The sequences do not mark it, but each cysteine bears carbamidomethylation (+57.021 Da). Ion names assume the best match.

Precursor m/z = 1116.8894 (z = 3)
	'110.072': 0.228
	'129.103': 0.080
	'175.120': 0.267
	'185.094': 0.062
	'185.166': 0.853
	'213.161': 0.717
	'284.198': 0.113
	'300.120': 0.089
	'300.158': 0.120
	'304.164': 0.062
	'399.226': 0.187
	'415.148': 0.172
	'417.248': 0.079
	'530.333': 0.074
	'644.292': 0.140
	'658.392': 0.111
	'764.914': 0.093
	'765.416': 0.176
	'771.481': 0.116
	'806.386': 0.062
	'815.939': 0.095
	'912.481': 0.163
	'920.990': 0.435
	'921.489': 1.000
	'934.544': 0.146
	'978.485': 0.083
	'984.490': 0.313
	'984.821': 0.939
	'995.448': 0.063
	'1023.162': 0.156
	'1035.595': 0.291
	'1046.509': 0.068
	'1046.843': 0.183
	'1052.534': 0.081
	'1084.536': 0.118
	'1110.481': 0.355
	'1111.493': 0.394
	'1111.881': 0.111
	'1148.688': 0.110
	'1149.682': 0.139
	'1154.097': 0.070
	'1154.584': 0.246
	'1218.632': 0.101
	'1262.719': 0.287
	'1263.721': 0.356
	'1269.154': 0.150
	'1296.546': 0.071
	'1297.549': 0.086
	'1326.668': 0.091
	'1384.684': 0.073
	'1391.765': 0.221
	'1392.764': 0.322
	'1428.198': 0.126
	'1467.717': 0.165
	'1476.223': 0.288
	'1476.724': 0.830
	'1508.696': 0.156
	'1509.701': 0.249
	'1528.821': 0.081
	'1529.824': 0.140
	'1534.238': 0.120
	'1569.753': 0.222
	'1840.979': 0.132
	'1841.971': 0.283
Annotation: immonium H (110.072), y1 (175.120), a2 (185.166), b2 (213.161), b3 (284.198), int(DPS) (300.120), int(LAD) (300.158), y2 (304.164), b4 (399.226), int(DPSD) (415.148), y3 (417.248), y4 (530.333), int(PSDDTK) (644.292), y5 (658.392), y12^2+ (764.914), y6 (771.481), y15-NH3^2+ (912.481), y15^2+ (920.990), y7 (934.544), y8 (1035.595), y10 (1262.719), y10 iso1 (1263.721), y11 (1391.765), y11 iso1 (1392.764), b14 (1508.696), b14 iso1 (1509.701), y12 (1528.821), y12 iso1 (1529.824), y15 (1840.979), y15 iso1 (1841.971)
Interpretation: VLADPSDDTKGFFDPNTHENLTYLQLLER
Estimated probability: 99%
Modifications: none
Error: +4.6 ppm
Share of listed intensity explained: 48%
Bonds covered: 15 of 28
Organism: Homo sapiens

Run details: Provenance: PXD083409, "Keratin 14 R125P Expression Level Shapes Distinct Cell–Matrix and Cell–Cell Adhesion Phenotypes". Organism: Homo sapiens. Digestion of the proteins employed trypsin. Recorded on Q Exactive HF.